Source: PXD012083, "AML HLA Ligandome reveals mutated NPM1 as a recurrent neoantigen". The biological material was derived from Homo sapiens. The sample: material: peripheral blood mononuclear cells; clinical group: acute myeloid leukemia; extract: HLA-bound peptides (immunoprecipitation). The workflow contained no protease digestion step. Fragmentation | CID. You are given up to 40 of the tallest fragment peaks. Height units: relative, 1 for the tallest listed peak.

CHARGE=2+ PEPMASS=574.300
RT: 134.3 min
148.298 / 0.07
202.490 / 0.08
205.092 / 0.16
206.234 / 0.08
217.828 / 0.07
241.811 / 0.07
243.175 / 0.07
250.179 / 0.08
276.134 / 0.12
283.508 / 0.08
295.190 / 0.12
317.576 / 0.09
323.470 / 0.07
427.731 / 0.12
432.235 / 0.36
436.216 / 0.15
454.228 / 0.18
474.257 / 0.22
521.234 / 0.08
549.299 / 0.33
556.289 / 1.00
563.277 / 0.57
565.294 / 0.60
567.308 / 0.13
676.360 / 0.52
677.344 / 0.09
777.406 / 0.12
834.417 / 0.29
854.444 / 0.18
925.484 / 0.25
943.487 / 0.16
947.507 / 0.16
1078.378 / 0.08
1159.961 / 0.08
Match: EALGTLMRAW
Confidence: almost certain
PTMs: none
Molecular formula: C51H82N14O14S
Monoisotopic mass: 1146.5856 Da
Share of listed intensity explained: 58%
Bond coverage: 8 of 9
Source protein: D-3-phosphoglycerate dehydrogenase (PHGDH, O43175)
Neutral mass: 1146.585 Da
Peak annotations:
148.298 / 0.07 = none
202.490 / 0.08 = none
205.092 / 0.16 = none
206.234 / 0.08 = none
217.828 / 0.07 = none
241.811 / 0.07 = none
243.175 / 0.07 = none
250.179 / 0.08 = none
276.134 / 0.12 = y2
283.508 / 0.08 = none
295.190 / 0.12 = none
317.576 / 0.09 = none
323.470 / 0.07 = none
427.731 / 0.12 = b8-H2O^2
432.235 / 0.36 = y3
436.216 / 0.15 = none
454.228 / 0.18 = b5-H2O
474.257 / 0.22 = y8^2
521.234 / 0.08 = none
549.299 / 0.33 = none
556.289 / 1.00 = none
563.277 / 0.57 = y4
565.294 / 0.60 = precursor-H2O^2
567.308 / 0.13 = b6-H2O
676.360 / 0.52 = y5
677.344 / 0.09 = none
777.406 / 0.12 = y6
834.417 / 0.29 = y7
854.444 / 0.18 = b8-H2O
925.484 / 0.25 = b9-H2O
943.487 / 0.16 = b9
947.507 / 0.16 = y8
1078.378 / 0.08 = none
1159.961 / 0.08 = none